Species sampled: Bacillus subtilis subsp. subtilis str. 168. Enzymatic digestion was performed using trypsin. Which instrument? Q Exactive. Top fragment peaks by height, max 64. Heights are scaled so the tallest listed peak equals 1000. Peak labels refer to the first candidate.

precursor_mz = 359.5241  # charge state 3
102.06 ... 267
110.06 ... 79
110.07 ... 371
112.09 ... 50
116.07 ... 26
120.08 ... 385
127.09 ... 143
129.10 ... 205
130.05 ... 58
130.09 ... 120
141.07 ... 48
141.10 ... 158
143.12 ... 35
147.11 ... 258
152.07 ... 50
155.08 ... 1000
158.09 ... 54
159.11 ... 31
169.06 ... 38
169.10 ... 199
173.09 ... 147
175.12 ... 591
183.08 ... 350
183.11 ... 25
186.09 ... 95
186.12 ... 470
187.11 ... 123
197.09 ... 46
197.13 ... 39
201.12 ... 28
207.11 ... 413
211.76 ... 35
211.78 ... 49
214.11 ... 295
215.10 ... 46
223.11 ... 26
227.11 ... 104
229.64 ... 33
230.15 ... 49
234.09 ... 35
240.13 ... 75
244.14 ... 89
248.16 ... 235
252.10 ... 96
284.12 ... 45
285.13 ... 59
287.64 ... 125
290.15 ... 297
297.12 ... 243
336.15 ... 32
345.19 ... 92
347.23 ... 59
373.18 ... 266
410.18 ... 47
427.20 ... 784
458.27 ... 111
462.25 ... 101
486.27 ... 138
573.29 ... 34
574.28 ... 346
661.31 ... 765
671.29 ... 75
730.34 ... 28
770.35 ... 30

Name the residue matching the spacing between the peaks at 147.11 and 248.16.
The gap is 101.05, which matches threonine (T), residue mass 101.05.

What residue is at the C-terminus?
Lysine, K.

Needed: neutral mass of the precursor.
1075.550 Da, from (m/z − 1.00728) × 3.

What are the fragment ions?
102.06 immonium E, 112.09 immonium R-NH3, 116.07 y2-NH3++, 129.10 y1-H2O+, 130.09 y1-NH3+, 147.11 y1+, 227.11 b2-NH3+, 230.15 y2-H2O+, 244.14 b2+, 248.16 y2+, 287.64 y5-NH3++, 345.19 a3+, 347.23 y3+, 373.18 b3+, 458.27 a4+, 462.25 y4+, 486.27 b4+, 573.29 y5-H2O+, 574.28 y5-NH3+, 730.34 b6+

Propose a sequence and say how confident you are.
1. SRELEDVTK, probability 0.99

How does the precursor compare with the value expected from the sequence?
The deviation from the calculated m/z of 359.5243 is -0.4 ppm.

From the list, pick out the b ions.
b2, b3, b4 and b6.